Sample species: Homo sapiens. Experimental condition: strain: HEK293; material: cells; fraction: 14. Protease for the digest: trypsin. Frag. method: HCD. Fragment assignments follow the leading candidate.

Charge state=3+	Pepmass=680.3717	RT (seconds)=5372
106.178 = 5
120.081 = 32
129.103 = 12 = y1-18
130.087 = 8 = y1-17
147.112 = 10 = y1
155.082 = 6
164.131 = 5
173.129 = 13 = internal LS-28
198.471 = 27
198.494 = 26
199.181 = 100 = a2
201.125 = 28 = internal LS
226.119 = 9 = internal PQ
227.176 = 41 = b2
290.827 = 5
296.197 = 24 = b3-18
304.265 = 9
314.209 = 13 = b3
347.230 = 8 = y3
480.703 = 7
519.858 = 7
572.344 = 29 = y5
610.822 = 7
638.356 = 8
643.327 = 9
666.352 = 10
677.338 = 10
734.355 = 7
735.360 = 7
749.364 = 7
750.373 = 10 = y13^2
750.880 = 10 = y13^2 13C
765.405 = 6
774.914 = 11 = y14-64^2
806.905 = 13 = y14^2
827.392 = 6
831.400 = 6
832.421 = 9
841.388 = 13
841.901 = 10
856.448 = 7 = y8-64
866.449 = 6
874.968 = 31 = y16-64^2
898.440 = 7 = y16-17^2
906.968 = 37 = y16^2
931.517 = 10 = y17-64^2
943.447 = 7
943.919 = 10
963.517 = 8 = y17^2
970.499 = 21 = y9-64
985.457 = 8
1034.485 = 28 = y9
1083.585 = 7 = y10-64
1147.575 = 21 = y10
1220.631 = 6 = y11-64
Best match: ILSILSQHINSNM(ox)PQSLK
P(correct): 99%
Modifications: oxidation on M13 | Chemical formula: C88H151N25O28S | Mass error: +2.5 ppm | Matched intensity: 66% | Protein: MAX gene-associated protein (MGA, Q8IWI9) | Position in protein: 1351-1368 | Taxon: Homo sapiens | Precursor neutral mass: 2038.093 Da | Residues whose order the peaks leave open: S6-H8, N10-M13, P14-Q15, S16-L17